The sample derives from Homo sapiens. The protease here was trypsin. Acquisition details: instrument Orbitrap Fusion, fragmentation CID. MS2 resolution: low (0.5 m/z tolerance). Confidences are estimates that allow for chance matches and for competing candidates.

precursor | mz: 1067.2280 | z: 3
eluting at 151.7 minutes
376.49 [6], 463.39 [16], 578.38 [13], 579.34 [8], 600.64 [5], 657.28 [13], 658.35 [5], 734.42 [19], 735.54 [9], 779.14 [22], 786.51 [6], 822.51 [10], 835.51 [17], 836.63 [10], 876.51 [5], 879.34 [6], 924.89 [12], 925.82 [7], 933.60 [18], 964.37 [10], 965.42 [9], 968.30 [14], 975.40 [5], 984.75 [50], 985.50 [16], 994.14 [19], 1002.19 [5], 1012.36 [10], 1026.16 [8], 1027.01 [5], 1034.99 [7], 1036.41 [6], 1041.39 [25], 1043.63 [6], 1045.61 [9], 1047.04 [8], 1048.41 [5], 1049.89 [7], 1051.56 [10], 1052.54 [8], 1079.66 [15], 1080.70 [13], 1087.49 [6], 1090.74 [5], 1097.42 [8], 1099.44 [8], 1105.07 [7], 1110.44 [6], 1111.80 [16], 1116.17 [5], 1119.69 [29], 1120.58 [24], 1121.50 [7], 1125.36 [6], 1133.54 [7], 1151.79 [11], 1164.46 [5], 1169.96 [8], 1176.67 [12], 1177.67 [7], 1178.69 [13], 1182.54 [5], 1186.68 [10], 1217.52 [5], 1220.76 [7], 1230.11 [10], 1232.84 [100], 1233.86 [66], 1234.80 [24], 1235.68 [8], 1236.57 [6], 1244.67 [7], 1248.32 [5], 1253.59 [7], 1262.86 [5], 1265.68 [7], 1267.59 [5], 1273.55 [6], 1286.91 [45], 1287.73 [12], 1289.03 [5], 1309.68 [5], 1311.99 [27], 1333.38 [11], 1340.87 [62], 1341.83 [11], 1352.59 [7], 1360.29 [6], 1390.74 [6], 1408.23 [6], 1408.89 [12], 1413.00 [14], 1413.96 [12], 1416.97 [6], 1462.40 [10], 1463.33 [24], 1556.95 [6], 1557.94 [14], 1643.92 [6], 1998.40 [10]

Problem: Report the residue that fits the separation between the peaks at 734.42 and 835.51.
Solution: Observed difference: 101.09. Matching residue: threonine (T). Residue mass: 101.05.

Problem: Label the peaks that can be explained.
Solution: {"y(2)": 463.39, "y(3)": 578.38, "y(5)": 734.42, "y(5) isotope": 735.54, "b(11)++": 779.14, "b(5)": 786.51, "y(14)++": 822.51, "y(6)": 835.51, "y(6) isotope": 836.63, "b(14)++": 924.89, "b(6)": 933.60, "b(15)++": 968.30, "y(17)++": 984.75, "y(18)++": 1041.39, "y(8)": 1079.66, "y(8) isotope": 1080.70, "b(7)": 1119.69, "b(7) isotope": 1120.58, "y(9)": 1178.69, "b(8)": 1232.84, "y(10)": 1265.68, "b(22)++": 1311.99, "y(11)": 1352.59, "b(23)-H2O++": 1360.29, "b(24)++": 1413.00, "b(11)": 1556.95, "y(14)": 1643.92}

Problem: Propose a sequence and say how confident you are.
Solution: (tmt)-SGLLWFWLPNIGFSSSVDETGVDSK(tmt)
Probability correct: 99%

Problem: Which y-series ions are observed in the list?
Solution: y2, y3, y5, y6, y8, y9, y10, y11, y14, y17 and y18.

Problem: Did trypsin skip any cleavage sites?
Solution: The peptide contains none.